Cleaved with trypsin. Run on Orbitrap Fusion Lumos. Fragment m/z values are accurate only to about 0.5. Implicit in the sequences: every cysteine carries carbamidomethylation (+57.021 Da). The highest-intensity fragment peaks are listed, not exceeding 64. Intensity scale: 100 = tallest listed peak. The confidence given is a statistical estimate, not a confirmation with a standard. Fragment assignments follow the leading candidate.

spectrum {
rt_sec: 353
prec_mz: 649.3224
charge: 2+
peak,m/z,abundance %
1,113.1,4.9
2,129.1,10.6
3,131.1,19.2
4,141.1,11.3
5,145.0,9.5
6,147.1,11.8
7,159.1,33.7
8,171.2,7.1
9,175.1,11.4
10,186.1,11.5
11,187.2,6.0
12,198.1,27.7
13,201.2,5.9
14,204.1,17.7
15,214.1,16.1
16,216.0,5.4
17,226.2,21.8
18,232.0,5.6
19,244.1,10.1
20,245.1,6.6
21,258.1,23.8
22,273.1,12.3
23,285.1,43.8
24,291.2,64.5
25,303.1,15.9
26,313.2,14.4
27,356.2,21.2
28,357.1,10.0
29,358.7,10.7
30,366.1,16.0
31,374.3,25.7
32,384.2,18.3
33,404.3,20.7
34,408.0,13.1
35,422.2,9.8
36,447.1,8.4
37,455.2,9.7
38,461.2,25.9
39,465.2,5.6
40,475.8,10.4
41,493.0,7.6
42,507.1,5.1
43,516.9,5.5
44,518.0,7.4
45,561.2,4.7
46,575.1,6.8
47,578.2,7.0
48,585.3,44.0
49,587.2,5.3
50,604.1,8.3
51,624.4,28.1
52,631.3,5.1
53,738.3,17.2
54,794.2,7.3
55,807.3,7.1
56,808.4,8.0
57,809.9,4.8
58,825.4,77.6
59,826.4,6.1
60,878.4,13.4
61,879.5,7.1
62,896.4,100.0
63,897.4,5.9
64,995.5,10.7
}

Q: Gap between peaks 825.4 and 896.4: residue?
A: The residue mass of alanine (A) is 71.0, which matches the gap of 71.0.

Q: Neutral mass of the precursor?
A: It is 1296.630 Da, since (m/z − 1.00728) × 2 gives that value.

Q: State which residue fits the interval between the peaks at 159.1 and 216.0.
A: A residue mass of 57.0, that of glycine (G), matches the observed gap of 56.9.

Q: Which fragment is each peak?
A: 147.1 (y1); 204.1 (y2); 291.2 (y3); 404.3 (y4); 461.2 (y5); 624.4 (y6); 738.3 (y7); 825.4 (y8); 896.4 (y9); 995.5 (y10); 159.1 (b2); 216.0 (b3); 303.1 (b4); 129.1 (y1-H2O); 186.1 (y2-H2O); 273.1 (y3-H2O); 141.1 (b2-H2O); 198.1 (b3-H2O); 285.1 (b4-H2O); 384.2 (b5-H2O); 455.2 (b6-H2O); 131.1 (a2); 826.4 (y8 iso1); 897.4 (y9 iso1)

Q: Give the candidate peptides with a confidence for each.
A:
1. ASGSVASNYGISGK [secure]